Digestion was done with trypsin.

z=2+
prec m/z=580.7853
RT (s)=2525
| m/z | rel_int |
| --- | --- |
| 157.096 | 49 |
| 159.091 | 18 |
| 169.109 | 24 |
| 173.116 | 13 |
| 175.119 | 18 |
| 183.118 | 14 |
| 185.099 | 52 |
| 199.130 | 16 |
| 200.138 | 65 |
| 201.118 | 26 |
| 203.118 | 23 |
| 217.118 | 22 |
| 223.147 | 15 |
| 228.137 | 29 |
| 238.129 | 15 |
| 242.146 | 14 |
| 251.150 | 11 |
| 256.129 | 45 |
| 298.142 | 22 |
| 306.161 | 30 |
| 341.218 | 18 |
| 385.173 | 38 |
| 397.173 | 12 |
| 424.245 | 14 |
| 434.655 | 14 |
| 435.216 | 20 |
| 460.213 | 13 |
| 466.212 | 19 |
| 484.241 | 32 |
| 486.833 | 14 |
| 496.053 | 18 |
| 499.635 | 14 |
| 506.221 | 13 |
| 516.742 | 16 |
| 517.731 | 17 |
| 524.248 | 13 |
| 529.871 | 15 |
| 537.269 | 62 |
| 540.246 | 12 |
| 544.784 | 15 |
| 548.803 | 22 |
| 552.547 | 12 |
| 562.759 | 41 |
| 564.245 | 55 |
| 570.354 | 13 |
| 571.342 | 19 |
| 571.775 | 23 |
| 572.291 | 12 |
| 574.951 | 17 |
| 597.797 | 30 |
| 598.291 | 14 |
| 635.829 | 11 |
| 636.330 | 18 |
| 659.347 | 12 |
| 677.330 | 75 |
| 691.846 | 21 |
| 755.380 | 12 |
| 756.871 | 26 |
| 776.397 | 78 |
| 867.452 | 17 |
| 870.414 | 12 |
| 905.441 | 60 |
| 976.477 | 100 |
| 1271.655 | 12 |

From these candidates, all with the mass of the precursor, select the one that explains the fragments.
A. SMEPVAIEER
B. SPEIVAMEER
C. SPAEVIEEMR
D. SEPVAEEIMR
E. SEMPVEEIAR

C

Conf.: high
Identified fragments:
175.119,y1
306.161,y2
564.245,y4
677.330,y5
776.397,y6
905.441,y7
976.477,y8
537.269,y9^2+
256.129,b3
385.173,b4
484.241,b5
157.096,a2
228.137,a3
571.775,prec-H2O^2+
298.142,int. PAE